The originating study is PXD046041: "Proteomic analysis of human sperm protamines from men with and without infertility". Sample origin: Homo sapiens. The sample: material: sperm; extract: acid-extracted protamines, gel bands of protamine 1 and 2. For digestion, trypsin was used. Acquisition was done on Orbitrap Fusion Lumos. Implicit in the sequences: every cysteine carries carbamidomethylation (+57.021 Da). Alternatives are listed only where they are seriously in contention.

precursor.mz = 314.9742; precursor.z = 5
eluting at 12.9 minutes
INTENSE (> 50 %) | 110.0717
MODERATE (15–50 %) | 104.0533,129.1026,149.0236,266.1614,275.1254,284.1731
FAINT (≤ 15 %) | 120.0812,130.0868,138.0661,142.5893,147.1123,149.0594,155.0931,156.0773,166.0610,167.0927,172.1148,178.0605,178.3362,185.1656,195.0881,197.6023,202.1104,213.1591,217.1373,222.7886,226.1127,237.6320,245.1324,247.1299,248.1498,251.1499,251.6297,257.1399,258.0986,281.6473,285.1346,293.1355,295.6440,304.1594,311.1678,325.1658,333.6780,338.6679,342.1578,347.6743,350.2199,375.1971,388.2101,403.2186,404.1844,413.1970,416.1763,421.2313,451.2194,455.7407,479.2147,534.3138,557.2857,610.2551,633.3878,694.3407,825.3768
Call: SKGHFHMIVIHHK
Match confidence: very strong
Alternative assignments: n/a
Molecular formula: C72H111N23O15S; Cleavages seen: 8 of 12; Species: Homo sapiens; Neutral mass: 1569.835 Da; Residues whose order the peaks leave open: S1-F5
Peak annotations:
* 147.11 = y1+
* 284.17 = y2+
* 142.59 = y2++
* 421.23 = y3+
* 534.31 = y4+
* 633.39 = y5+
* 557.29 = b5+
* 694.34 = b6+
* 347.67 = b6++
* 825.38 = b7+
* 413.20 = b7++
* 129.10 = y1-H2O+
* 130.09 = y1-NH3+
* 266.16 = y2-H2O+
* 403.22 = y3-H2O+
* 338.67 = b6-H2O++
* 404.18 = b7-H2O++
* 167.09 = GH-CO internal
* 185.17 = IV-CO internal
* 195.09 = GH internal
* 213.16 = IV internal
* 217.14 = MI-CO internal
* 245.13 = MI internal
* 247.13 = HH-CO internal
* 251.15 = IH internal
* 257.14 = HF-CO internal
* 275.13 = HH internal
* 285.13 = HF internal
* 342.16 = GHF internal
* 350.22 = VIH internal
* 388.21 = IHH internal
* 416.18 = FHM internal
* 479.21 = GHFH internal
* 104.05 = M immonium
* 110.07 = H immonium
* 120.08 = F immonium